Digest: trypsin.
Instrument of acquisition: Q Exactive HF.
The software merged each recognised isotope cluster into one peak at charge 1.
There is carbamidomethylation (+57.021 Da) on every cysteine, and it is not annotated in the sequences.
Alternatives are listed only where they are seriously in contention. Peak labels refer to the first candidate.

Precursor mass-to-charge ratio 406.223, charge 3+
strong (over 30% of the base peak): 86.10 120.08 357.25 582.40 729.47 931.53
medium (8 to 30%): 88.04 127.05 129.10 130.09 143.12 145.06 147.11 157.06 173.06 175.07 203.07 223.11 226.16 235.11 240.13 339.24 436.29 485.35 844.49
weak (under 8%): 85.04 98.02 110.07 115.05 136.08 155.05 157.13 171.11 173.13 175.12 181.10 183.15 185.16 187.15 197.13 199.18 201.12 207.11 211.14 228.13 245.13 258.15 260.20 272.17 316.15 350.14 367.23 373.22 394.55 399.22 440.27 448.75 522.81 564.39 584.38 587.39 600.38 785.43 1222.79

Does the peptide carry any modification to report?
Negative.

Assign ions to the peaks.
147.11 y1 | 260.20 y2 | 357.25 y3 | 485.35 y4 | 582.40 y5 | 729.47 y6 | 844.49 y7 | 931.53 y8 | 522.81 y9^2 | 173.06 b2 | 129.10 y1-H2O | 130.09 y1-NH3 | 339.24 y3-H2O | 155.05 b2-H2O | 88.04 a1 | 145.06 a2 | 258.15 a3 | 143.12 internal GL-CO | 171.11 internal GL | 173.13 internal LS-CO | 175.07 internal SD-CO | 183.15 internal PL-CO | 201.12 internal LS | 203.07 internal SD | 211.14 internal PL | 226.16 internal PK | 245.13 internal FP | 316.15 internal LSD | 350.14 internal SDF | 373.22 internal FPK | 436.29 internal PKPL | 86.10 immonium L/I | 120.08 immonium F

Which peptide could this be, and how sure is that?
DGLSDFPKPLK
How sure: confident

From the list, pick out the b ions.
b2.

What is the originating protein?
Transport protein USO1 (SMACR_09359, A0A8S8ZFR5), residues 743 to 753.

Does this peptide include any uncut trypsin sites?
The peptide contains none.